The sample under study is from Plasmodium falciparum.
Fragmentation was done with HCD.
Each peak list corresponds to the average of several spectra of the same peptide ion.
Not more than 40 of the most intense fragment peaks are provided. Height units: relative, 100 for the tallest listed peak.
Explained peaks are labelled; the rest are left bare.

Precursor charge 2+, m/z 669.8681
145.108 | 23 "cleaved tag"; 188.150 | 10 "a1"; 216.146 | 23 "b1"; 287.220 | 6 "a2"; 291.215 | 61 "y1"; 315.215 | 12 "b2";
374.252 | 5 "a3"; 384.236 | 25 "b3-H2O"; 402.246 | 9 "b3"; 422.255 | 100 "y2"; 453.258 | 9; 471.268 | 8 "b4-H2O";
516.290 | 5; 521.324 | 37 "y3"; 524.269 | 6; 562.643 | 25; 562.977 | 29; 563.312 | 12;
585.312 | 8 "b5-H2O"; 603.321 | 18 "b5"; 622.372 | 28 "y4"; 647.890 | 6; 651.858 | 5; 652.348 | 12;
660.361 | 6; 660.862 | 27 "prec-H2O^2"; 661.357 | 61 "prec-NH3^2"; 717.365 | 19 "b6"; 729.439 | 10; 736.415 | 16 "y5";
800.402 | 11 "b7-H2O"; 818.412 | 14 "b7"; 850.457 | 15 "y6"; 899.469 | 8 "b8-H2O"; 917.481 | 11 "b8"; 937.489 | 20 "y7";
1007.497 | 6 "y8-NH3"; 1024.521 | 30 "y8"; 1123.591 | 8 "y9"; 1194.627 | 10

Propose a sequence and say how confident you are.
  (itraq4)-AVSSNNTVMK(itraq4) - 99%

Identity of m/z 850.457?
Ion: y6. m/z: 850.457. Corresponds to the last 6 residues (NNTVMK), charge 1+.